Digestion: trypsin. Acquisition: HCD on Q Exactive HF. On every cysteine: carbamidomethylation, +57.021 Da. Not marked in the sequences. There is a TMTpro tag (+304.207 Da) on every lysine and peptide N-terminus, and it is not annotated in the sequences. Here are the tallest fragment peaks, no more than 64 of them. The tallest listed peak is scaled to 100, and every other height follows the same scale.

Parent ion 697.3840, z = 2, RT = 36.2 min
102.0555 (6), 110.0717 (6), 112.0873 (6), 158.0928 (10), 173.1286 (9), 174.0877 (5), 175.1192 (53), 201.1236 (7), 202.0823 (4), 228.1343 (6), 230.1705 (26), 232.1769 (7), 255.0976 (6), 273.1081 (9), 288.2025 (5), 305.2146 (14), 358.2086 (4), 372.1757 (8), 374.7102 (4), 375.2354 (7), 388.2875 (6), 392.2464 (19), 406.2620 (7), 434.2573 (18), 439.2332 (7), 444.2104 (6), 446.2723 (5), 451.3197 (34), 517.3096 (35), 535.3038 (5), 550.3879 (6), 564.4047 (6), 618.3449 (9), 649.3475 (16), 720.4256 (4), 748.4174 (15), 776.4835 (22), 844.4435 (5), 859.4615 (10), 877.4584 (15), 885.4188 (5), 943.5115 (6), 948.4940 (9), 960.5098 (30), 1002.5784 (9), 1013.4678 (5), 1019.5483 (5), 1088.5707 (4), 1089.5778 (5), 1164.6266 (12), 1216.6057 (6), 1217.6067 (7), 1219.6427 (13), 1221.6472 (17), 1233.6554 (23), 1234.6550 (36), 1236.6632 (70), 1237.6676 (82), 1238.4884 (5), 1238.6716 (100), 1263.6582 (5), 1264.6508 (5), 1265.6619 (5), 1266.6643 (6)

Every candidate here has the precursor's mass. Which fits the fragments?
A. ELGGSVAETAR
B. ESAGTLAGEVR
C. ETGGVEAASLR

C = ETGGVEAASLR. The b and y ion matches total 5 for A, 5 for B and 14 for C.

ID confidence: confident, 99%
Annotation: 102.0555 = immonium E, 112.0873 = immonium R-NH3, 158.0928 = y1-NH3, 175.1192 = y1, 288.2025 = y2, 305.2146 = cleaved tag, 358.2086 = y3-NH3, 375.2354 = y3, 406.2620 = a1, 434.2573 = b1, 446.2723 = y4, 517.3096 = y5, 535.3038 = b2, 649.3475 = b4, 720.4256 = a5, 748.4174 = b5, 859.4615 = y9, 877.4584 = b6, 948.4940 = b7, 960.5098 = y10, 1219.6427 = b10